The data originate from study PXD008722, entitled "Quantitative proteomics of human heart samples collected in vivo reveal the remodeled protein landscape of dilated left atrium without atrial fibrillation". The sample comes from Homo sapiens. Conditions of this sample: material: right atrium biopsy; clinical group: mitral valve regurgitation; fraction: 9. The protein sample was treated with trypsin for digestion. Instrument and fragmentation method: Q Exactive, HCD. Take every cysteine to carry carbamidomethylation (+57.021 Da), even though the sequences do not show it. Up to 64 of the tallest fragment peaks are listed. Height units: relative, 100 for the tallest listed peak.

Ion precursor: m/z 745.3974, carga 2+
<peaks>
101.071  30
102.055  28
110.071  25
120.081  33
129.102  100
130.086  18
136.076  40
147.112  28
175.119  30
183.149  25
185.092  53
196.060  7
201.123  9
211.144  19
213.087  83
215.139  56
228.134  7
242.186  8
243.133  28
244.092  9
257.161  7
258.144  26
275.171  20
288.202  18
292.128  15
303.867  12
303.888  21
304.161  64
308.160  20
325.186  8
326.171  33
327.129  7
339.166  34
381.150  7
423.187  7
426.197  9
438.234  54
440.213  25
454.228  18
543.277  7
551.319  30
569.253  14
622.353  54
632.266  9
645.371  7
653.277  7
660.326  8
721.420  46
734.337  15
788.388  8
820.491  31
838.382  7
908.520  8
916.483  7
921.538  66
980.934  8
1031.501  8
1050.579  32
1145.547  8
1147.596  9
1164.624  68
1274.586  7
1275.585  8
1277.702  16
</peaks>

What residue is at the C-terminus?
K, that is, lysine.

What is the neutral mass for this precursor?
1488.780 Da, from (m/z − 1.00728) × 2.

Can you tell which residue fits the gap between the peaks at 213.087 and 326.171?
The spacing comes out at 113.084. That corresponds to leucine or isoleucine (L/I), residue mass 113.084.

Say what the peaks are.
101.071 [Q immonium], 102.055 [E immonium], 129.102 [y1-H2O], 130.086 [y1-NH3], 136.076 [Y immonium], 147.112 [y1], 183.149 [PL-CO internal], 185.092 [a2], 201.123 [TV internal], 211.144 [PL internal], 213.087 [b2], 228.134 [LN internal], 244.092 [NE internal], 257.161 [y2-H2O], 258.144 [y2-NH3], 275.171 [y2], 292.128 [YQ internal], 308.160 [b3-H2O], 325.186 [PLN internal], 326.171 [b3], 423.187 [b4-NH3], 438.234 [y3], 440.213 [b4], 454.228 [PLNE internal], 551.319 [y4], 569.253 [b5], 622.353 [y5], 653.277 [b6-NH3], 721.420 [y6], 820.491 [y7], 921.538 [y8], 1050.579 [y9], 1147.596 [y10-NH3], 1164.624 [y10], 1277.702 [y11]

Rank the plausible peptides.
DPLNETVVALYQK - confident, 99%